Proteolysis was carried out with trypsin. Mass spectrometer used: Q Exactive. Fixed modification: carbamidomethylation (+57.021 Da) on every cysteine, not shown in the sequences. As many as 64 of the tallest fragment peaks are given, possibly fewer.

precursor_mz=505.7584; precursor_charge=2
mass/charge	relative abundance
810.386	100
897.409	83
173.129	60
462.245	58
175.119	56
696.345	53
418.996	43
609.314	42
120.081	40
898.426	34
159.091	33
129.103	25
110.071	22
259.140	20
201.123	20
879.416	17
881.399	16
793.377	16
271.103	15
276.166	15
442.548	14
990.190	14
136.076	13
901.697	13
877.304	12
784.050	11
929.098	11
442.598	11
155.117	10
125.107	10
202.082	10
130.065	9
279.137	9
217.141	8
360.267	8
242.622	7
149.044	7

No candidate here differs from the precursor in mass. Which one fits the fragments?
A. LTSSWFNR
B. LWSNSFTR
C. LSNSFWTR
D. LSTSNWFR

C, peptide LSNSFWTR. The b and y ions that match come to 2 for A, 3 for B, 7 for C and 4 for D.

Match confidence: 0.99
Fragment ions: 810.386 = y6; 173.129 = a2; 462.245 = y3; 175.119 = y1; 696.345 = y5; 609.314 = y4; 120.081 = F immonium; 159.091 = W immonium; 259.140 = y2-NH3; 201.123 = b2; 879.416 = y7-H2O; 276.166 = y2; 202.082 = internal-SN